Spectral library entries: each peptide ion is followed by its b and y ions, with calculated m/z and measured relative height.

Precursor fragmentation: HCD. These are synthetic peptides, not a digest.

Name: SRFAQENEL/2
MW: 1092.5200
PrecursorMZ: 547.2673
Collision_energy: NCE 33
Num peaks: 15
132.102 350 y1
244.140 280 b2
261.145 50 y2
295.656 60 b5(2+)
360.177 50 b6(2+)
375.187 30 y3
391.209 140 b3
417.199 40 b7(2+)
462.246 669 b4
481.720 270 b8(2+)
590.305 999 b5
703.326 20 y6
719.347 789 b6
833.390 769 b7
962.433 440 b8

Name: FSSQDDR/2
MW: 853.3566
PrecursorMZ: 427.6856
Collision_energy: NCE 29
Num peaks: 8
175.119 310 y1
235.108 619 b2
290.146 380 y2
310.635 30 y5(2+)
405.173 160 y3
533.231 150 y4
620.263 929 y5
707.295 999 y6

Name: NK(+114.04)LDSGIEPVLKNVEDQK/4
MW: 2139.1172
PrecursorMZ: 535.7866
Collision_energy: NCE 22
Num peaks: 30
147.113 10 y1
275.171 40 y2
293.153 20 b4(2+)
357.188 80 b2
365.180 20 b6(2+)
390.198 20 y3
390.556 220 y10(3+)
421.722 40 b7(2+)
430.727 20 y7(2+)
470.272 30 b3
471.265 20 y12(3+)
486.243 80 b8(2+)
487.269 50 y8(2+)
519.241 20 y4
585.330 999 y10(2+)
595.319 20 y16(3+)
640.846 170 b11(2+)
649.851 250 y11(2+)
672.331 30 b5
676.032 30 y17(3+)
706.393 50 y12(2+)
729.353 250 b6
732.352 10 y6
734.904 60 y13(2+)
778.420 90 y14(2+)
835.933 40 y15(2+)
842.437 170 b7
860.447 10 y7
971.479 60 b8
973.531 20 y8

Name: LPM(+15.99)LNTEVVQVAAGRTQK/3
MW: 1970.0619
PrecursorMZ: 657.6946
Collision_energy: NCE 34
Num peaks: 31
147.113 130 y1
211.144 60 b2
295.174 20 y5(2+)
330.693 30 y6(2+)
358.180 130 b3
366.212 140 y7(2+)
415.746 70 y8(2+)
471.264 170 b4
479.775 60 y9(2+)
529.309 50 y10(2+)
578.844 20 y11(2+)
585.307 90 b5
589.342 280 y5
643.365 90 y12(2+)
660.379 470 y6
686.354 70 b6
693.889 40 y13(2+)
731.416 999 y7
750.910 90 y14(2+)
807.452 100 y15(2+)
815.397 290 b7
830.484 589 y8
880.970 70 y16(2+)
914.465 370 b8
929.496 70 y17(2+)
958.543 390 y9
1013.534 110 b9
1057.611 130 y10
1141.592 70 b10
1156.680 30 y11
1285.722 20 y12

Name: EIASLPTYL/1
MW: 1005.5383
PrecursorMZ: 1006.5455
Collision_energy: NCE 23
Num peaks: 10
295.165 30 y2
314.171 10 b3
401.203 50 b4
493.266 999 y4
514.287 80 b5
606.350 70 y5
611.340 10 b6
693.382 30 y6
712.388 20 b7
764.419 20 y7

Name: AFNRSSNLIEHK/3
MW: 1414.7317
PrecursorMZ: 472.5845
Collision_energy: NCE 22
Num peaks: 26
147.113 40 y1
219.113 140 b2
245.132 10 b4(2+)
263.653 50 y4(2+)
284.172 100 y2
320.195 80 y5(2+)
332.164 20 b6(2+)
377.216 60 y6(2+)
389.186 110 b7(2+)
413.214 200 y3
420.732 20 y7(2+)
445.728 180 b8(2+)
464.248 10 y8(2+)
489.257 20 b4
502.270 30 b9(2+)
526.298 450 y4
542.299 50 y9(2+)
576.289 20 b5
599.320 999 y10(2+)
635.320 60 b11(2+)
639.382 120 y5
663.321 60 b6
672.855 240 y11(2+)
753.425 50 y6
777.364 210 b7
890.448 110 b8

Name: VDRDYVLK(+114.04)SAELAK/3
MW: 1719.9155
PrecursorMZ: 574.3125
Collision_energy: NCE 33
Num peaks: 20
147.113 280 y1
218.150 250 y2
325.151 20 b5(2+)
331.234 180 y3
371.204 50 b3
430.745 110 y7(2+)
460.277 130 y4
486.231 190 b4
487.287 90 y8(2+)
531.314 220 y5
552.296 30 b8(2+)
618.346 999 y6
631.330 20 b10(2+)
649.294 589 b5
748.362 869 b6
811.431 50 y13(2+)
860.484 340 y7
861.446 599 b7
973.568 140 y8
1103.584 30 b8

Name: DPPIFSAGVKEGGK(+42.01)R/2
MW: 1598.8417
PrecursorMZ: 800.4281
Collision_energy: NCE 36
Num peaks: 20
175.119 120 y1
213.087 370 b2
310.140 569 b3
423.224 170 b4
459.267 290 y4
515.786 50 y10(2+)
570.292 60 b5
588.310 120 y5
589.320 320 y11(2+)
657.324 40 b6
694.388 360 y13(2+)
716.405 260 y6
742.915 999 y14(2+)
815.473 120 y7
872.495 450 y8
943.532 360 y9
1030.564 859 y10
1177.632 929 y11
1290.716 280 y12
1387.769 679 y13